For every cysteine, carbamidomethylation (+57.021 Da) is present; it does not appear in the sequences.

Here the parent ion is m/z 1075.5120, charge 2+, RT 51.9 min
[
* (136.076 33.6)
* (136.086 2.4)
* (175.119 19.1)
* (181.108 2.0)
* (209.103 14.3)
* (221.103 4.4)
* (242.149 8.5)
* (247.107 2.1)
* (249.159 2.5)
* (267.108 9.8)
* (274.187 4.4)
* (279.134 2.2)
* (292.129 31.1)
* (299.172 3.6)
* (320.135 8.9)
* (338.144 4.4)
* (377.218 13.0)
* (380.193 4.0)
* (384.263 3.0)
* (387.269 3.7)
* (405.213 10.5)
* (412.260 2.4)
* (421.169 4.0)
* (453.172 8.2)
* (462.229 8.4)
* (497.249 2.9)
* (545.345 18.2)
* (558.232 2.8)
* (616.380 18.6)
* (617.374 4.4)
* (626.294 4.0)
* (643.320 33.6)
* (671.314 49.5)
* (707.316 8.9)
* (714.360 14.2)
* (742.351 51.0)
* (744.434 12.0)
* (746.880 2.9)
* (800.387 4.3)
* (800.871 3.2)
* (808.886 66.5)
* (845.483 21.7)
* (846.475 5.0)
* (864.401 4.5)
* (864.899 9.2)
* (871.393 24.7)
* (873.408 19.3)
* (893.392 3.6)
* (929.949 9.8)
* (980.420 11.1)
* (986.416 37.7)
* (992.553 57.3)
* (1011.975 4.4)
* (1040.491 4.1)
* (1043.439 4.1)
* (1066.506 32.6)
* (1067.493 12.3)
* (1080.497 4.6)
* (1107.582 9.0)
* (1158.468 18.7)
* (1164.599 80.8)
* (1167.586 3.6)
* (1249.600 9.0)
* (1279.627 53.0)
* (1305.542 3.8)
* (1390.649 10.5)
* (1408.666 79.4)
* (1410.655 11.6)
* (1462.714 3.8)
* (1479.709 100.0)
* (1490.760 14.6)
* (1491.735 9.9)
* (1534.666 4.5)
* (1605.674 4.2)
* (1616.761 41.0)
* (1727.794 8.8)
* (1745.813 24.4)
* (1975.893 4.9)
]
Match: AGYIEHAEDGDFTQAGTLVR, almost certain
Modifications: none; Calculated mass: 2149.0076 Da; Backbone bonds with an ion: 16 of 19; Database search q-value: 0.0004
Fragment assignments: 1479.709 [y14], 1164.599 [y11], 1408.666 [y13], 808.886 [y15(2+)], 992.553 [y9], 1279.627 [y12], 742.351 [b7], 671.314 [b6], 1616.761 [y15], 986.416 [b9], 643.320 [a6], 136.076 [imm(Y)], 1066.506 [precursor-H2O(2+)], 292.129 [b3], 871.393 [b8], 1745.813 [y16], 845.483 [y8], 873.408 [y16(2+)], 175.119 [y1], 1158.468 [b11], 616.380 [y6], 545.345 [y5], 209.103 [internal HA], 714.360 [a7], 377.218 [a4], 744.434 [y7], 1390.649 [y13-H2O], 405.213 [b4], 267.108 [internal EH], 929.949 [y17(2+)], 864.899 [y16-NH3(2+)], 1107.582 [y10], 320.135 [internal EHA-H2O], 1727.794 [y16-H2O], 453.172 [internal HAED], 1975.893 [b19], 864.401 [y16-H2O(2+)], 274.187 [y2], 338.144 [internal EHA], 1605.674 [b15], 1043.439 [b10], 421.169 [internal GDFT], 380.193 [internal IEH], 1305.542 [b12], 387.269 [y3], 181.108 [internal HA-CO]

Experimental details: Proteins were digested with trypsin. Fragmentation: HCD; instrument: Q Exactive.